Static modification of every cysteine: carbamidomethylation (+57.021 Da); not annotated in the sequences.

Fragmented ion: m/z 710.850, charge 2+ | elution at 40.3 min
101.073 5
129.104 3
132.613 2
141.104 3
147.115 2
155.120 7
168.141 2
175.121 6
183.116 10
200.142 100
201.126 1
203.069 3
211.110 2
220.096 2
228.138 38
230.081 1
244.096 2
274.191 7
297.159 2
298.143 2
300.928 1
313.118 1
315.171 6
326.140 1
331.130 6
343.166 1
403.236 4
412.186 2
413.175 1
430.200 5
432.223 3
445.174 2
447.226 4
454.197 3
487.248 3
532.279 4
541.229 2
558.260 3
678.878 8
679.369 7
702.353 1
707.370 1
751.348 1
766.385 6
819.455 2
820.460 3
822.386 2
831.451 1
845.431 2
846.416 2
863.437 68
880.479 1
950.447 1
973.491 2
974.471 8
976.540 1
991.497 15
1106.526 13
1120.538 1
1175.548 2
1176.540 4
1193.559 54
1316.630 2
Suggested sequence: NISDQPSFEEVR
Est. probability: 99%
Elemental formula: C60H93N17O23
Monoisotopic mass: 1419.6630 Da
Explained intensity: 85%
Source protein: ATP synthase gamma chain (atpG, A0AAW8R6J2)
Location: 156-167
Precursor neutral mass: 1419.685 Da
Stretches of unproven order: N1-I2, S7-F8
Annotation:
immonium Q: 101.073
y1: 175.121
IS-H2O internal: 183.116
a2: 200.142
IS internal: 201.126
SD internal: 203.069
b2-NH3: 211.110
b2: 228.138
DQ internal: 244.096
y2: 274.191
b3-H2O: 297.159
b3-NH3: 298.143
SDQ-H2O internal: 313.118
b3: 315.171
SDQ internal: 331.130
y3: 403.236
b4-H2O: 412.186
b4-NH3: 413.175
b4: 430.200
y7^2+: 432.223
y8-H2O^2+: 487.248
y4: 532.279
b5-NH3: 541.229
b5: 558.260
y6: 766.385
y7-H2O: 845.431
y7-NH3: 846.416
y7: 863.437
y8-H2O: 973.491
y8-NH3: 974.471
y8: 991.497
y9: 1106.526
y10-H2O: 1175.548
y10-NH3: 1176.540
y10: 1193.559

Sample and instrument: Sample conditions: material: bacterial cells; medium: meat simulation medium; time: exponential growth phase. Proteins were subjected to digestion with trypsin. The spectra come from Q Exactive HF-X, and fragmentation was by HCD.